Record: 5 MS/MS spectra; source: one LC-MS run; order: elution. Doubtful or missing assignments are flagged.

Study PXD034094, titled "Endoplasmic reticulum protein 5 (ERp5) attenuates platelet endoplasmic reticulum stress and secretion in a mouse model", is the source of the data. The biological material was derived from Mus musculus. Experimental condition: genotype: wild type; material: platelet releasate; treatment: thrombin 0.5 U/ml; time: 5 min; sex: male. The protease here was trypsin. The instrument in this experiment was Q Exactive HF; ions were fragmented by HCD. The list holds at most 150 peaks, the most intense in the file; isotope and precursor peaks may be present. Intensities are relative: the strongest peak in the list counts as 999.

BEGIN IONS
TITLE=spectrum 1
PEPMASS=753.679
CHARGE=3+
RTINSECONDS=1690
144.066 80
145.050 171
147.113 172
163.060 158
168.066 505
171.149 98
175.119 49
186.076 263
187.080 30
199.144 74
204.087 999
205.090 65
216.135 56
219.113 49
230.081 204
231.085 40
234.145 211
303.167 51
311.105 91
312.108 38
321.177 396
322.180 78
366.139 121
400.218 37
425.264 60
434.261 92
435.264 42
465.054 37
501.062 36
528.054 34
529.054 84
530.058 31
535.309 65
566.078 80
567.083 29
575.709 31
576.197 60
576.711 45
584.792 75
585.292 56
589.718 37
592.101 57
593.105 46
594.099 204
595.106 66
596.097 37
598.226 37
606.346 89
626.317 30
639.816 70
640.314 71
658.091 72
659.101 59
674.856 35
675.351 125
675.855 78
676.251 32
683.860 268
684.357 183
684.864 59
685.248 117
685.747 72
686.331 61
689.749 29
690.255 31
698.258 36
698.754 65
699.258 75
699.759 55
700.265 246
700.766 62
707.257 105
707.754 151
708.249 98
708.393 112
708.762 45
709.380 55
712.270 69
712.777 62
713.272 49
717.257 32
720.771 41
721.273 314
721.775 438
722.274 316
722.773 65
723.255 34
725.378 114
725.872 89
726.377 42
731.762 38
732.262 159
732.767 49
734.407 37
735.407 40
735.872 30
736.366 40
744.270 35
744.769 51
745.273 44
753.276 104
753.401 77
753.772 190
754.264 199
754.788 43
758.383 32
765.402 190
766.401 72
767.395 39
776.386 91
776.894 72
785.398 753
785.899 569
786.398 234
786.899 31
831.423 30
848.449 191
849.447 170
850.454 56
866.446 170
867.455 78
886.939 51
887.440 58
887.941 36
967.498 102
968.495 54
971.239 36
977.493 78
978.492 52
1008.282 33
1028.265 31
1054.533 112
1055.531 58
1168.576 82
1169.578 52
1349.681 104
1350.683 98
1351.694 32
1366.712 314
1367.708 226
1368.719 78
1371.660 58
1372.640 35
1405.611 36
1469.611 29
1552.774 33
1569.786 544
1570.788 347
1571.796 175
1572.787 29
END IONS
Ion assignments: 175.119: y1, 425.264: y3, 765.402: y7, 866.446: y8, 967.498: y9, 1054.533: y10, 1168.576: y11, 584.792: y11²⁺, 199.144: b2, 400.218: b4, 848.449: y8-H2O, 171.149: a2, 144.066: HexNAc fragment oxonium, 168.066: HexNAc-2H2O oxonium, 186.076: HexNAc-H2O oxonium, 204.087: HexNAc oxonium, 366.139: HexHexNAc oxonium, 683.860: Y0²⁺, 785.398: Y1²⁺, 886.939: Y2²⁺, 1366.712: Y0, 1569.786: Y1, 187.080: HexNAc-H2O oxonium+i, 205.090: HexNAc oxonium+i, 585.292: y11²⁺+i, 684.357: Y0²⁺+i, 684.864: Y0²⁺+2i, 766.401: y7+i, 785.899: Y1²⁺+i, 786.398: Y1²⁺+2i, 786.899: Y1²⁺+3i, 849.447: y8-H2O+i, 850.454: y8-H2O+2i, 867.455: y8+i, 887.440: Y2²⁺+i, 887.941: Y2²⁺+2i, 968.495: y9+i, 1055.531: y10+i, 1169.578: y11+i, 1367.708: Y0+i, 1368.719: Y0+2i, 1570.788: Y1+i, 1571.796: Y1+2i, 1572.787: Y1+3i
Peptide call: VVN(HexNAc2Hex3)STTGPGEHLR, probability 90%
Backbone bonds with an ion: 7 of 12
Measured neutral mass: 2258.015 Da

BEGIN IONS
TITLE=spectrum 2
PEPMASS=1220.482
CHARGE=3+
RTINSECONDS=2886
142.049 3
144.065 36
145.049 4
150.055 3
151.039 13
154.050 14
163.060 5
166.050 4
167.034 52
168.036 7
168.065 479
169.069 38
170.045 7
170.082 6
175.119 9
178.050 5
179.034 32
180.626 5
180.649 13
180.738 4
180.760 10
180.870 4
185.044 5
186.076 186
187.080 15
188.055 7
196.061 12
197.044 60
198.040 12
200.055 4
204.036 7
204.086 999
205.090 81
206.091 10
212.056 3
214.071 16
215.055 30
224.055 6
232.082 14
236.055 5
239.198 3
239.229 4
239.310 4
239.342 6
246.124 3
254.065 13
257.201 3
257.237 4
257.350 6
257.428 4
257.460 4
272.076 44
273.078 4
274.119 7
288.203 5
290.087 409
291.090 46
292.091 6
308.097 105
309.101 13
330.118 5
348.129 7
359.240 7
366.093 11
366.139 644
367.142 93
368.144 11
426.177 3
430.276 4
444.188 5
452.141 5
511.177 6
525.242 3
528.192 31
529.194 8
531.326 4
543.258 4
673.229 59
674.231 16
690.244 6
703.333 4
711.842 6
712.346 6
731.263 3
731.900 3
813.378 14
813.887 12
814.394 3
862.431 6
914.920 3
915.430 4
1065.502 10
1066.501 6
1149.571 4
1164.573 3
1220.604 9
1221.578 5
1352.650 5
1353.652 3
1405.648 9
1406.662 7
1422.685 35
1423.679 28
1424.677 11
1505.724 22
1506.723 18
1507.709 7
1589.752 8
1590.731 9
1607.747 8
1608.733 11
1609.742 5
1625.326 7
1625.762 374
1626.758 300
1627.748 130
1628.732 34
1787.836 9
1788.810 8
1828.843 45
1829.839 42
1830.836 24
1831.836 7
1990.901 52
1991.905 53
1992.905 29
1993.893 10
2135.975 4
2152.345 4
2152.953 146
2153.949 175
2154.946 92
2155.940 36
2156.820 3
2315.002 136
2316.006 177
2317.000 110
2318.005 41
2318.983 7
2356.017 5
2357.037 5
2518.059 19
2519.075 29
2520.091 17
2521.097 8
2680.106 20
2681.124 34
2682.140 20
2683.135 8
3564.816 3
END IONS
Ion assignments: -
Peptide call: unidentified
Measured neutral mass: 3658.424 Da

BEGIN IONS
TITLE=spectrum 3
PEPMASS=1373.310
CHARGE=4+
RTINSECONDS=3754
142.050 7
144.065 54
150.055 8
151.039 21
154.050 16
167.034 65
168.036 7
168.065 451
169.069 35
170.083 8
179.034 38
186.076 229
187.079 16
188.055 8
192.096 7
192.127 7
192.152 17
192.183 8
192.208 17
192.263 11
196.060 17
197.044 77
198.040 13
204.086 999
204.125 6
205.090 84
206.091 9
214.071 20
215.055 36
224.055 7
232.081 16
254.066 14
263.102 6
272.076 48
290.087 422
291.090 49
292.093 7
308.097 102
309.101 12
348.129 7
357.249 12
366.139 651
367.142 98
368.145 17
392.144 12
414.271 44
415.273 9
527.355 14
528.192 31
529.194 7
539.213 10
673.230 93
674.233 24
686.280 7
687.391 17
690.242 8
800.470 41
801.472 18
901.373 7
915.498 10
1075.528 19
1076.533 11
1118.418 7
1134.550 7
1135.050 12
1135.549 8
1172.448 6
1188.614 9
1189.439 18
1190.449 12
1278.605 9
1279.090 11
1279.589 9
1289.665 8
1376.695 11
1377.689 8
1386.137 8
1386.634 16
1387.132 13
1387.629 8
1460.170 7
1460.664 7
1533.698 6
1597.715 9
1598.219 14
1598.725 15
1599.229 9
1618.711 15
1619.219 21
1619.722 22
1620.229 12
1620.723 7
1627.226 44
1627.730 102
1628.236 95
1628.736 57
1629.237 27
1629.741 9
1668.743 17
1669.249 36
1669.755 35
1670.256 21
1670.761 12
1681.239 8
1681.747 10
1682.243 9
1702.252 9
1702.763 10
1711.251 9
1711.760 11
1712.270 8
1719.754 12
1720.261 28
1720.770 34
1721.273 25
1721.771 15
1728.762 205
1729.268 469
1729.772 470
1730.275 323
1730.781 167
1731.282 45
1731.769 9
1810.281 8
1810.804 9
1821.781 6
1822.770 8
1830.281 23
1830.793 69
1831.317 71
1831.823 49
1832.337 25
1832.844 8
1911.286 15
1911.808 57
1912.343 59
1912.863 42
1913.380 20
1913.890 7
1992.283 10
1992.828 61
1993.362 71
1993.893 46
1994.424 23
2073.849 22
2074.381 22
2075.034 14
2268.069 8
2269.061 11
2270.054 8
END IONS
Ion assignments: 357.249: y3, 414.271: y4, 527.355: y5, 687.391: y6, 800.470: y7, 915.498: y8, 1075.528: y9, 1376.695: y12, 392.144: b3, 539.213: b4, 144.065: HexNAc fragment oxonium, 168.065: HexNAc-2H2O oxonium, 186.076: HexNAc-H2O oxonium, 204.086: HexNAc oxonium, 290.087: NeuGc-H2O oxonium, 308.097: NeuGc oxonium, 366.139: HexHexNAc oxonium, 528.192: Hex2HexNAc oxonium, 1627.226: Y0²⁺, 1728.762: Y1²⁺, 169.069: HexNAc-2H2O oxonium+i, 187.079: HexNAc-H2O oxonium+i, 205.090: HexNAc oxonium+i, 206.091: HexNAc oxonium+2i, 291.090: NeuGc-H2O oxonium+i, 292.093: NeuGc-H2O oxonium+2i, 309.101: NeuGc oxonium+i, 367.142: HexHexNAc oxonium+i, 368.145: HexHexNAc oxonium+2i, 415.273: y4+i, 529.194: Hex2HexNAc oxonium+i, 801.472: y7+i, 1076.533: y9+i, 1377.689: y12+i, 1627.730: Y0²⁺+i, 1628.236: Y0²⁺+2i, 1628.736: Y0²⁺+3i, 1729.268: Y1²⁺+i, 1729.772: Y1²⁺+2i, 1730.275: Y1²⁺+3i
Peptide call: FDEFFSQGC(cam)APGYEKN(HexNAc4Hex5NeuGc2)STLC(cam)DLC(cam)IGPLK, probability 90%
Backbone bonds with an ion: 10 of 27
Measured neutral mass: 5489.211 Da

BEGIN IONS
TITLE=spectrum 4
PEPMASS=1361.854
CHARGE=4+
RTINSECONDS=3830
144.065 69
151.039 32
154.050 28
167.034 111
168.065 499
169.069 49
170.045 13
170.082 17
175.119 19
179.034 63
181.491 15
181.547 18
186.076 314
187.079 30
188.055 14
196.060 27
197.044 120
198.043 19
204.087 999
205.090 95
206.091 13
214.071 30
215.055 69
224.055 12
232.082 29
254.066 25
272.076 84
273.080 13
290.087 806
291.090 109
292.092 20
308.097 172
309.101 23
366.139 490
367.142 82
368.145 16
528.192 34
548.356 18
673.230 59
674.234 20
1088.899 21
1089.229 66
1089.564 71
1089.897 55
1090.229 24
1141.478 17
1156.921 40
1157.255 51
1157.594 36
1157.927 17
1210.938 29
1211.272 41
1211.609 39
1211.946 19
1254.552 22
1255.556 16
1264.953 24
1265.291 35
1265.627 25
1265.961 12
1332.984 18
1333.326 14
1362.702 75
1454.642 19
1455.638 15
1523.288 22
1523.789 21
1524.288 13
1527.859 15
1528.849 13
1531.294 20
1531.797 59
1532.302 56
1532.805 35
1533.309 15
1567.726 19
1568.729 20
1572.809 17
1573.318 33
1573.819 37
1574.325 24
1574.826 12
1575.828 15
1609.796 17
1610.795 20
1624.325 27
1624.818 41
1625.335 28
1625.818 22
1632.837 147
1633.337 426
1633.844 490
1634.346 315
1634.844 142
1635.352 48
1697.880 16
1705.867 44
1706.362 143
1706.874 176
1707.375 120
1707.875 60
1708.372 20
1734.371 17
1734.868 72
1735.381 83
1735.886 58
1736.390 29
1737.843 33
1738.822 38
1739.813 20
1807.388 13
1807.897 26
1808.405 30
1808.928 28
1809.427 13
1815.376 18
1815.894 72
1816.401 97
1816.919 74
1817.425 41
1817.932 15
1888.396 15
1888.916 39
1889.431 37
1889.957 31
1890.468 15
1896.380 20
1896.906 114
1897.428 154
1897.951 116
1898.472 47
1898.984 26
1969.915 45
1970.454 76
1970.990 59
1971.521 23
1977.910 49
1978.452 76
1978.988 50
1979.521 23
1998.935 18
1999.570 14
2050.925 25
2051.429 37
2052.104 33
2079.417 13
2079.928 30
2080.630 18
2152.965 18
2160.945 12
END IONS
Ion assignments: 175.119: y1, 548.356: y4, 1141.478: b12, 1254.552: b13, 1454.642: b15, 1567.726: b16, 1737.843: b18, 673.230: b7-NH3, 144.065: HexNAc fragment oxonium, 168.065: HexNAc-2H2O oxonium, 186.076: HexNAc-H2O oxonium, 204.087: HexNAc oxonium, 290.087: NeuGc-H2O oxonium, 308.097: NeuGc oxonium, 366.139: HexHexNAc oxonium, 528.192: Hex2HexNAc oxonium, 1088.899: Y1³⁺, 1531.294: Y0²⁺, 1632.837: Y1²⁺, 1705.867: Y1+Fuc²⁺, 1734.371: Y2²⁺, 1807.388: Y2+Fuc²⁺, 1815.376: Y3²⁺, 169.069: HexNAc-2H2O oxonium+i, 187.079: HexNAc-H2O oxonium+i, 205.090: HexNAc oxonium+i, 206.091: HexNAc oxonium+2i, 291.090: NeuGc-H2O oxonium+i, 292.092: NeuGc-H2O oxonium+2i, 309.101: NeuGc oxonium+i, 367.142: HexHexNAc oxonium+i, 368.145: HexHexNAc oxonium+2i, 674.234: b7-NH3+i, 1089.229: Y1³⁺+i, 1089.564: Y1³⁺+2i, 1089.897: Y1³⁺+3i, 1255.556: b13+i, 1455.638: b15+i, 1531.797: Y0²⁺+i, 1532.302: Y0²⁺+2i, 1532.805: Y0²⁺+3i, 1568.729: b16+i, 1633.337: Y1²⁺+i, 1633.844: Y1²⁺+2i, 1634.346: Y1²⁺+3i, 1706.362: Y1+Fuc²⁺+i, 1706.874: Y1+Fuc²⁺+2i, 1707.375: Y1+Fuc²⁺+3i, 1807.897: Y2+Fuc²⁺+i, 1808.405: Y2+Fuc²⁺+2i
Peptide call: DAAQC(cam)SGGSVAHIAELGLPTN(HexNAc4Hex5Fuc1NeuGc2)LTHILLFR, probability 90%
Backbone bonds with an ion: 7 of 28
Measured neutral mass: 5443.387 Da

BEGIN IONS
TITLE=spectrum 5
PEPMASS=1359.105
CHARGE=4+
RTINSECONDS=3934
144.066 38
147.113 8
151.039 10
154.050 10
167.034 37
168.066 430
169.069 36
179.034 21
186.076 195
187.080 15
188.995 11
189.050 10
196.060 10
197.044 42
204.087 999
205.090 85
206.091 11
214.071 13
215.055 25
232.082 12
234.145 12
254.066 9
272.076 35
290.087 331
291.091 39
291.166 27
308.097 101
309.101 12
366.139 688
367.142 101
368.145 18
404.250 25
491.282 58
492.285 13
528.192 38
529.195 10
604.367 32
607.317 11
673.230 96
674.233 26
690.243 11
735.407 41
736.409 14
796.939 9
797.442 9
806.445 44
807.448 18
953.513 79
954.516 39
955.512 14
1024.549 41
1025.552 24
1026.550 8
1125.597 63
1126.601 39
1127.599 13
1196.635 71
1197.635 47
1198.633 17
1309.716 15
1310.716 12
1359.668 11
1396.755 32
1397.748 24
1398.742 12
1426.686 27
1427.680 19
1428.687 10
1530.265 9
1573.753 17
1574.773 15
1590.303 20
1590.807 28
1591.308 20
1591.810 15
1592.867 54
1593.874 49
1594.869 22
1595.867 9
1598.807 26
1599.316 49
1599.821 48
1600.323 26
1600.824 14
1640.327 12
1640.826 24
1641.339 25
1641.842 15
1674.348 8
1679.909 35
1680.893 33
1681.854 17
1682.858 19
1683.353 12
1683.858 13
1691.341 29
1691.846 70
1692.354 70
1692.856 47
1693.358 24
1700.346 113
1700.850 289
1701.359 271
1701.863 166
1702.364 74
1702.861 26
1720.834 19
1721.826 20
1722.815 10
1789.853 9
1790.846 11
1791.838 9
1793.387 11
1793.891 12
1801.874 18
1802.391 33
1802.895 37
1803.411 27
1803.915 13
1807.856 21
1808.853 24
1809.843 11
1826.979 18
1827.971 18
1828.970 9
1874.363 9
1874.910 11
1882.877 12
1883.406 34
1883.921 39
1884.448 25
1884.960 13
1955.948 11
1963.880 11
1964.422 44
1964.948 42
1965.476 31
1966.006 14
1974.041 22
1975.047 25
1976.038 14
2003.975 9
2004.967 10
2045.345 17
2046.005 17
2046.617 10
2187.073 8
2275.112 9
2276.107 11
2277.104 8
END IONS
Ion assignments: -
Peptide call: unknown
Measured neutral mass: 5432.391 Da